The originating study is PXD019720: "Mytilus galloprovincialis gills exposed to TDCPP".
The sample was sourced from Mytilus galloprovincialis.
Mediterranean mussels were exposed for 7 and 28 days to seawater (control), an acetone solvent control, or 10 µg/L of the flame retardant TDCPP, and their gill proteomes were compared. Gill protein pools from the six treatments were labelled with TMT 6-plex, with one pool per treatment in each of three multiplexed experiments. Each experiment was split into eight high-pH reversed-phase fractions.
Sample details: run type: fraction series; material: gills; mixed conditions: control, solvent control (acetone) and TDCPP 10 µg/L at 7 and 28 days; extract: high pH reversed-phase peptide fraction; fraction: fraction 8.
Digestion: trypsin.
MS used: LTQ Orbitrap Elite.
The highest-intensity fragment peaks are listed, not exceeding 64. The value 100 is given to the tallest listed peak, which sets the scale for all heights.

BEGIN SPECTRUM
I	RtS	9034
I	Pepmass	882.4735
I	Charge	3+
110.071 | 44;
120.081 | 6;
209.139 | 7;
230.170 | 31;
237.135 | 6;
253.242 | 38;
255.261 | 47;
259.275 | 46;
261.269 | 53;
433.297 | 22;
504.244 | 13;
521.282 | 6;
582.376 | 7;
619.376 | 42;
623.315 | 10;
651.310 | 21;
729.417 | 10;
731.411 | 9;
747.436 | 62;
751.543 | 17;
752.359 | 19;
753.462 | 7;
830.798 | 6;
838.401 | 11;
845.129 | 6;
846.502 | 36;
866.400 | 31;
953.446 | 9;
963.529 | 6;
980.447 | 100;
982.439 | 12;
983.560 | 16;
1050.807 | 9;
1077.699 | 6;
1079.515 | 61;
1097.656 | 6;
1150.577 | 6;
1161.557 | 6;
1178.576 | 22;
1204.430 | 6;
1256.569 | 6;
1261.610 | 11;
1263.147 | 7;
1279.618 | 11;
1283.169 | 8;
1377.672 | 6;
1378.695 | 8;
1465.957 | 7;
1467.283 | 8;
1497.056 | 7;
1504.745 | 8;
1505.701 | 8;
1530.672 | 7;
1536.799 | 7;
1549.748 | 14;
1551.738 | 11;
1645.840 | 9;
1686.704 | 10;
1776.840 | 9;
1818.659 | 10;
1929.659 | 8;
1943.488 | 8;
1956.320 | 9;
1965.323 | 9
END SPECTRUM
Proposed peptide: [TMT6plex]-C[Carbamidomethyl]NFTNNVVTVGNIHVQWGK[TMT6plex] [0.99]
Modifications: a TMT 6/10/11-plex tag on the N-terminus, carbamidomethylation on C1 and a TMT 6/10/11-plex tag on K19
Formula: C112[13C]8H187N31[15N]2O32S
Calculated monoisotopic mass: 2644.3950 Da
Explained intensity: 57%
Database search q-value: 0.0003
Taxon: Mytilus galloprovincialis
Order taken from the database: C1-N2, G11-N12, G18-K19
Interpreted peaks: 433.297 y2, 619.376 y3, 747.436 y4, 846.502 y5, 983.560 y6, 504.244 b2, 651.310 b3, 752.359 b4, 866.400 b5, 980.447 b6, 1079.515 b7, 1178.576 b8, 1279.618 b9, 1378.695 b10, 1549.748 b12, 1161.557 b8-NH3, 1261.610 b9-H2O, 623.315 a3, 838.401 a5, 1150.577 a8, 209.139 internal-HV-CO, 237.135 internal-HV, 110.071 H immonium, 120.081 F immonium, 230.170 tag ion